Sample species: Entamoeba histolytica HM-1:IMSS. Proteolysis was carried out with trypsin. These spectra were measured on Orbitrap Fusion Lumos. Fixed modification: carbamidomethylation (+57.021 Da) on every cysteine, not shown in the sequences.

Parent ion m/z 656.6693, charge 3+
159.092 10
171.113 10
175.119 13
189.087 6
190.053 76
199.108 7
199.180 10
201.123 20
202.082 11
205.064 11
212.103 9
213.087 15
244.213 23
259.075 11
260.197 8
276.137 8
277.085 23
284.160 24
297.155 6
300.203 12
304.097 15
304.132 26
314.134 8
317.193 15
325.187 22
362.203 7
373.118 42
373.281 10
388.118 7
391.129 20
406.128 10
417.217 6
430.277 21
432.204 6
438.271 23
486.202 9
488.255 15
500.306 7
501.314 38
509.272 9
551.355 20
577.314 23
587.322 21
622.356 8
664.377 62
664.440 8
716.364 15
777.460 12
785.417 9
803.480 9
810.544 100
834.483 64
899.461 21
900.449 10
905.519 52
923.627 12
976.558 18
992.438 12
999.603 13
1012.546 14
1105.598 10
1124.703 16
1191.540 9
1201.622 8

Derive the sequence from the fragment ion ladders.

The neutral mass of the precursor (m/z 656.6693, 3+) is 1966.986 Da.

y series, read from the C-terminus, starting from water plus a proton (19.018):
y1 175.119: +156.101 = R
y3 317.193: +142.074 = perhaps A + A
y4 430.277: +113.084 = L/I
y5 501.314: +71.037 = A
y6 664.377: +163.063 = Y
y7 777.460: +113.083 = L/I
y8 834.483: +57.023 = G
y9 905.519: +71.036 = A
y10 976.558: +71.039 = A
y11 1105.598: +129.040 = E
What remains between the final y ion and the whole peptide (MH+)? 862.40 = a gap, left open

Series: b; read from: N-terminus; start: a proton (1.007):
b2 205.064: +204.057 = a mass that would fit G + M(+15.99)
b3 304.132: +99.068 = V
b4 417.217: +113.085 = L/I
b5 488.255: +71.038 = A
b6 587.322: +99.067 = V
b7 716.364: +129.042 = E
b9 992.438: +276.074 = a mass that would fit E + M(+15.99)
b? 1191.540: +199.102 = a mass that would fit A + Q

Across the two ladders, b 716.364 to the complement of y 1105.598: 147.04 = M(+15.99)

From these steps alone: [204.057]VLAVEM(ox)EAAGLYAL[142.074]R. Leu and Ile weigh the same, so both are written L.

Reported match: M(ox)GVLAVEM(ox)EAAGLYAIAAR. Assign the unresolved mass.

- M(ox)G: calculated 204.057, observed 204.057
- AA: calculated 142.074, observed 142.074
Whole peptide: calculated 1966.986 Da, measured 1966.986.

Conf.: 0.99
Annotation: y1 = 175.119 | y3 = 317.193 | y4 = 430.277 | y5 = 501.314 | y6 = 664.377 | y7 = 777.460 | y8 = 834.483 | y9 = 905.519 | y10 = 976.558 | y11 = 1105.598 | b2 = 205.064 | b3 = 304.132 | b4 = 417.217 | b5 = 488.255 | b6 = 587.322 | b7 = 716.364 | b9 = 992.438 | b12 = 1191.540 | a3 = 276.137 | EM(ox)E-H2O internal = 388.118 | EM(ox)E internal = 406.128
Probable second peptide in the scan: STLLNYLFNTK/2 at m/z 657.36, with b2 = 189.087 | y3 = 362.203 | y4 = 509.272 | y5 = 622.356 | y6 = 785.417 | y7 = 899.461 | y8 = 1012.546